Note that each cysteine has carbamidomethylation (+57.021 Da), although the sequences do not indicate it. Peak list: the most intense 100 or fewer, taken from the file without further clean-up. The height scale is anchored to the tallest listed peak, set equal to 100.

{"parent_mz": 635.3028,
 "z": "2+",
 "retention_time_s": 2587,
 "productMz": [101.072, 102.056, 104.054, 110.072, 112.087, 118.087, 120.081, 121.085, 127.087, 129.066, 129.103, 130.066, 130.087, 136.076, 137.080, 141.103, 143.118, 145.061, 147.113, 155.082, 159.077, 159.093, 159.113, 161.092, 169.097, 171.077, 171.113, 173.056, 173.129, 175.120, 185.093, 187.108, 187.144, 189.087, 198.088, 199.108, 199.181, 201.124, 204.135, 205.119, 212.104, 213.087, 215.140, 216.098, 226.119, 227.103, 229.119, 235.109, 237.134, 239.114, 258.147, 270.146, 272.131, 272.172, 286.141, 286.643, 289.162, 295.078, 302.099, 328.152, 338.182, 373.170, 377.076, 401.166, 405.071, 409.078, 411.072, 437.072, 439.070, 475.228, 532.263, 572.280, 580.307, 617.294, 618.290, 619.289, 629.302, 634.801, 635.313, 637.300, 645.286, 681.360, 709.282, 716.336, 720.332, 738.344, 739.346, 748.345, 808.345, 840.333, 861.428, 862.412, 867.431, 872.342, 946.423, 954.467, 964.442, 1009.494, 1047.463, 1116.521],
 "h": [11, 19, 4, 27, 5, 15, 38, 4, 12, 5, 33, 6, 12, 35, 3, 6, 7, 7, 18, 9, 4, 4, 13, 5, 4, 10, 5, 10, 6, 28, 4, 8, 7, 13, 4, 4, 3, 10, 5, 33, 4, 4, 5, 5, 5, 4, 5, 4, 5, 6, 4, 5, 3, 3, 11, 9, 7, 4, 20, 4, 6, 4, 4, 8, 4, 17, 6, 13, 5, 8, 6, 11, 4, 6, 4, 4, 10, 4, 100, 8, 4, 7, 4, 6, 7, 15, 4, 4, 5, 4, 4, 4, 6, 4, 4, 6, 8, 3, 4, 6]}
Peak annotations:
m/z 102.056: immonium E
m/z 110.072: immonium H
m/z 118.087: y1
m/z 145.061: a2
m/z 173.056: b2
m/z 187.108: y2-H2O
m/z 205.119: y2
m/z 286.141: internal GEV
m/z 302.099: b3
m/z 328.152: internal TPE
m/z 338.182: internal VHT
m/z 373.170: a4
m/z 401.166: b4
m/z 532.263: y5
m/z 637.300: b6
m/z 720.332: b7-H2O
m/z 738.344: b7
m/z 739.346: b7 13C
m/z 946.423: b9-H2O
m/z 964.442: b9
Likeliest peptide: N(deam)GEVVHTPETSV 0.98
Elemental formula: C53H84N14O22
Calculated monoisotopic mass: 1268.5885 Da
Mass error: +2.0 ppm
Share of listed intensity explained: 25%
Cleavages seen: 8 of 11
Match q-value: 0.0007
Protein: Monocarboxylate transporter 4 (SLC16A3, O15427)
Location: 454-465
Organism: Homo sapiens
Stretches of unproven order: N1-G2, V5-H6, P8-E9

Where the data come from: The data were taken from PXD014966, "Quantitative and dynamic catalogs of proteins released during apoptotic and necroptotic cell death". organism=Homo sapiens. The sample: time: 1 h; method: label-free. Proteins were proteolysed with trypsin. The fragments were produced by HCD.